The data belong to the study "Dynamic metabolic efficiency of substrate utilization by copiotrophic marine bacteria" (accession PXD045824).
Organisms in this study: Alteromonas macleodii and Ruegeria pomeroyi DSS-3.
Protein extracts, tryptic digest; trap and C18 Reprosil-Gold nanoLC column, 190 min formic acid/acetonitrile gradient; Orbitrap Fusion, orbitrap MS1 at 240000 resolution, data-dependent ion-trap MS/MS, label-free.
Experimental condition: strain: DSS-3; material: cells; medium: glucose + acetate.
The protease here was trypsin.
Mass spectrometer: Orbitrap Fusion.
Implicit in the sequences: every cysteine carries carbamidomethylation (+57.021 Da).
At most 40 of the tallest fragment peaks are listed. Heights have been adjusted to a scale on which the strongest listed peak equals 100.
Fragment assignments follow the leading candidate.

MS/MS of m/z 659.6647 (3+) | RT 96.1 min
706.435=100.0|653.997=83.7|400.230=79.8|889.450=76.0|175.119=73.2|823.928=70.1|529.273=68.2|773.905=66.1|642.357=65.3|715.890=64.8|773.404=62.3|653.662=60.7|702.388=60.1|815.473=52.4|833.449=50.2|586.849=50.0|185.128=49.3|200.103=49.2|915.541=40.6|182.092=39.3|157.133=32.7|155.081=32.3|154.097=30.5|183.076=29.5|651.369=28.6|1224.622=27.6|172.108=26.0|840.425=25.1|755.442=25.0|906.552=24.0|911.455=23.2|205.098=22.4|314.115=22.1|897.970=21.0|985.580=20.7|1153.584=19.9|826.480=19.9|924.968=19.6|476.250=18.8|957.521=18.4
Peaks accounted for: precursor-NH3+++ (653.997); y16++ (889.450); y1 (175.119); y15++ (823.928); y14++ 13C (773.905); y13++ (715.890); y14++ (773.404); precursor-H2O+++ (653.662); y11++ (586.849); b2 (200.103); y9 (915.541); b2-H2O (182.092); b2-NH3 (183.076); y12++ (651.369); a2 (172.108); b3-NH3 (314.115); y17++ (924.968)
Top candidate: QAMTDEETRPFAGLAALR (firm)
Precursor mass error: -3.2 ppm; Cleavages seen: 9 of 17; Source protein: DUF177 domain-containing protein (SPO2491, Q5LQJ8)
Probable co-eluting peptide: LAEPERGTGLEALIEGPAR (3+), giving b2 (185.128); y4 (400.230); y5 (529.273); y6 (642.357); y7 (755.442); y8 (826.480); b9 (911.455); b11 (1153.584); b12 (1224.622)